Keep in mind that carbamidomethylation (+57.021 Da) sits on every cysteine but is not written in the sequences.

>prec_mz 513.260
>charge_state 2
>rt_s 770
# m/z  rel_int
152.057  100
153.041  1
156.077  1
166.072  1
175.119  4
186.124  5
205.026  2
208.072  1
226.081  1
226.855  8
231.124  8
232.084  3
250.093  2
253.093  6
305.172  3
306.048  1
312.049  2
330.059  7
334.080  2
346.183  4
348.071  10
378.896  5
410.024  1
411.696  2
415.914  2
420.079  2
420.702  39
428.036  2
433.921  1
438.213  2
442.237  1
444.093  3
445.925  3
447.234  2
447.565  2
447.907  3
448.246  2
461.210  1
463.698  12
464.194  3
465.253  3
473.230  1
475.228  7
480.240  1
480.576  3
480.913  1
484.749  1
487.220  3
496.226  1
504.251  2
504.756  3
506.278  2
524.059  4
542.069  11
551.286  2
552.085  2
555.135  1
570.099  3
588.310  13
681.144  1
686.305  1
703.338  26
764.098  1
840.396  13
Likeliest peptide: GKHDIEGNR (very high)
Formula: C41H68N16O15
Calculated monoisotopic mass: 1024.5050 Da
Bonds covered: 7 of 8
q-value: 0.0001
Species: Escherichia coli
Observed mass: 1024.505 Da
Ion assignments: y1 at 175.119; y3 at 346.183; y4 at 475.228; y5 at 588.310; y6 at 703.338; y7 at 840.396; y7^2 at 420.702; y8^2 at 484.749; b2 at 186.124; b4 at 438.213; b5 at 551.286; y6-NH3 at 686.305; y7-H2O^2 at 411.696; b3-H2O at 305.172; parent-H2O^2 at 504.251

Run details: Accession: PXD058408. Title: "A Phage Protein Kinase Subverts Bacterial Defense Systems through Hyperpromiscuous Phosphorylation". Sample: Escherichia coli. Recorded for this sample: material: cells. Digested with trypsin. Fragmentation method: HCD.